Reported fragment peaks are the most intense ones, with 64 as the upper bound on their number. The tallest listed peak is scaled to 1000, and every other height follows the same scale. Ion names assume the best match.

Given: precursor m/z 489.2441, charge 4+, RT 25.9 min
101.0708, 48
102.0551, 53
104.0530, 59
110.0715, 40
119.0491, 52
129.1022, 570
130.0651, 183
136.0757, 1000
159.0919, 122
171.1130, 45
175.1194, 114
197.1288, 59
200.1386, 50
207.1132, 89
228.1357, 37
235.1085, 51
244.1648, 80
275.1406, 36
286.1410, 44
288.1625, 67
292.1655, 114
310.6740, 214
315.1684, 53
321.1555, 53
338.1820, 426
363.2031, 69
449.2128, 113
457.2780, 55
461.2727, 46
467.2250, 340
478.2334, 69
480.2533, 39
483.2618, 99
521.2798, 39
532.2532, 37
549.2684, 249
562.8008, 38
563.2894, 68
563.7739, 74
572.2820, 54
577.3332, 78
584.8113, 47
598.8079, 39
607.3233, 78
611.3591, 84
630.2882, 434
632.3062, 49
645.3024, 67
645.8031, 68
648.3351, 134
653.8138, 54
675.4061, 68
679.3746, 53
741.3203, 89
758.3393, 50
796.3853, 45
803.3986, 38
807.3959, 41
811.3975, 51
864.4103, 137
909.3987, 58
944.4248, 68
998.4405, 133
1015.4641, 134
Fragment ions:
m/z 175.1194: y1 +R
m/z 338.1820: y2 +Y
m/z 467.2250: y3 +E
m/z 630.2882: y4 +Y
m/z 758.3393: y5 +Q
m/z 944.4248: y6 +W
m/z 1015.4641: y7 +A
m/z 572.2820: y8++ +K
m/z 653.8138: y9++ +Y
m/z 796.3853: y12++ +DAV
m/z 235.1085: b2 +YA
m/z 363.2031: b3 +K
m/z 478.2334: b4 +D
m/z 549.2684: b5 +A
m/z 275.1406: b5++
m/z 648.3351: b6 +V
m/z 811.3975: b7 +Y
m/z 598.8079: b10++ +KAW
m/z 321.1555: y2-NH3
m/z 449.2128: y3-H2O
m/z 741.3203: y5-NH3
m/z 998.4405: y7-NH3
m/z 563.7739: y8-NH3++
m/z 645.3024: y9-NH3++
m/z 207.1132: a2
m/z 171.1130: int. AV
m/z 200.1386: int. AK
m/z 286.1410: int. DAV
m/z 292.1655: int. YK
m/z 315.1684: int. AKD
m/z 101.0708: Q immonium
m/z 102.0551: E immonium
m/z 136.0757: Y immonium
m/z 159.0919: W immonium
m/z 645.8031: y9-NH3++ M+1
Candidate peptides: {"YAKDAVYKAWQYEYR": "99%"}
PTMs: none
Calculated monoisotopic mass: 1952.9421 Da
Mass error: +2.7 ppm
Bonds covered: 13 of 14
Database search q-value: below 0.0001
From protein: Large ribosomal subunit protein bL20 (rplT, B2ULJ1)
Protein positions: 34-48

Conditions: Sample origin: Akkermansia muciniphila ATCC BAA-835. Sample details: strain: MucT (ATCC BAA-835); material: cells; medium: basal medium; treatment: vehicle control; time: 12 h. The digestion used trypsin. Acquired on Orbitrap Exploris 480 with HCD.